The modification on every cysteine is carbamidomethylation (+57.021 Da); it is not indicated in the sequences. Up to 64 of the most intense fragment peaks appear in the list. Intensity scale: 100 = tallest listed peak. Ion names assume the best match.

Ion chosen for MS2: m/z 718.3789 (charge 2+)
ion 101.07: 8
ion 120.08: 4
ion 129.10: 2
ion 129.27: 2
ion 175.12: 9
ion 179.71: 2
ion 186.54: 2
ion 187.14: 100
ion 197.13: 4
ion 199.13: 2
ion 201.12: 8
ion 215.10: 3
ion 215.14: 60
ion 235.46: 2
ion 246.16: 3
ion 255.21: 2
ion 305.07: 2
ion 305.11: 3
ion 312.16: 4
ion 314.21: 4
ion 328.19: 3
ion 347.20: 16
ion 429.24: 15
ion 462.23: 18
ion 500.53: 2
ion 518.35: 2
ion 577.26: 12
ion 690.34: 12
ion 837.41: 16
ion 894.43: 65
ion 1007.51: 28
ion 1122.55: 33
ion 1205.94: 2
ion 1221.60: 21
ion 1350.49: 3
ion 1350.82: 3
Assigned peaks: 120.08 (imm(F)), 175.12 (y(1)), 187.14 (a(2)), 197.13 (b(2)-H2O), 215.10 (int. VD), 215.14 (b(2)), 246.16 (y(2)), 314.21 (b(3)), 328.19 (int. LVD), 347.20 (y(3)), 429.24 (b(4)), 462.23 (y(4)), 577.26 (y(5)), 690.34 (y(6)), 837.41 (y(7)), 894.43 (y(8)), 1007.51 (y(9)), 1122.55 (y(10)), 1221.60 (y(11))
Proposed peptide: TLVDIGFLDDTAR, very high
Formula: C63H102N16O22 | Theoretical neutral mass: 1434.7355 Da | Precursor mass error: +5.4 ppm | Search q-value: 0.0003 | From protein: Saccharopine dehydrogenase [NADP(+), L-glutamate-forming] (SMACR_02595, A0A8S9A061) | Location: 250-262 | Order taken from the database: T1-L2

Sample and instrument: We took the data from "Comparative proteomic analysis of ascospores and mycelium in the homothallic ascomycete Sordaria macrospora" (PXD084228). Source species: Sordaria macrospora. Sample conditions: genotype: wild type; medium: SWG medium. Peptides were produced with trypsin as the protease. Precursors were fragmented using HCD; instrument: Q Exactive HF.